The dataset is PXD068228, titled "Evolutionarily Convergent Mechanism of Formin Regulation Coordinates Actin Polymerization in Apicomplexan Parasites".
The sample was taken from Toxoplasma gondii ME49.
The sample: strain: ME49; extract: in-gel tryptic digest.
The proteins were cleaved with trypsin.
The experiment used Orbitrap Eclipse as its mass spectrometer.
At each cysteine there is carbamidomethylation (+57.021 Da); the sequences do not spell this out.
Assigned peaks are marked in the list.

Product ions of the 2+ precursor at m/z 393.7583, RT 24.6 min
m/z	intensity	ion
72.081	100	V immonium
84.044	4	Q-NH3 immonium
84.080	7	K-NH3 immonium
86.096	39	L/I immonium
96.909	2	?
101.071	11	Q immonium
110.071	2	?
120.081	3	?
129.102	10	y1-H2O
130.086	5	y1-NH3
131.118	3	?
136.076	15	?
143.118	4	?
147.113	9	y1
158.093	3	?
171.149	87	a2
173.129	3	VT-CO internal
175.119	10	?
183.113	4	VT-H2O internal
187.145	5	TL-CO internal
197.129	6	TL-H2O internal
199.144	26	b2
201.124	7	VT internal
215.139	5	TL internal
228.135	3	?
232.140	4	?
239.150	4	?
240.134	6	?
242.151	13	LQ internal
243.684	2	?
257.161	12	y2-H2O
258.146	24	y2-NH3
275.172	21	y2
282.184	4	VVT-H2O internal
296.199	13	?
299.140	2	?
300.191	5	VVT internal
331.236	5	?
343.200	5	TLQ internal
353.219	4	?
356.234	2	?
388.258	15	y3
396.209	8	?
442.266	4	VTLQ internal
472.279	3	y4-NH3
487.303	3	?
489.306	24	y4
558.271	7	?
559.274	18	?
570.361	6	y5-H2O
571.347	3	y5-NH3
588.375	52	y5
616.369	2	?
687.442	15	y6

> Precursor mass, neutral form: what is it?
Using (m/z − 1.00728) × 2, the mass is 785.502 Da.

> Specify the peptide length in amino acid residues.
Residue count: 7.

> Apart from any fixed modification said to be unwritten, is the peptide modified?
None to report.

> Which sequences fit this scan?
1. VVVTLQK [0.99]

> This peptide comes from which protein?
CS domain-containing protein (TGME49_290730, S8G8H6), residues 299 to 305 (not unique: other genes encoding it, 1).

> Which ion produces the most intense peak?
m/z 72.081, ion V immonium, the immonium ion of valine.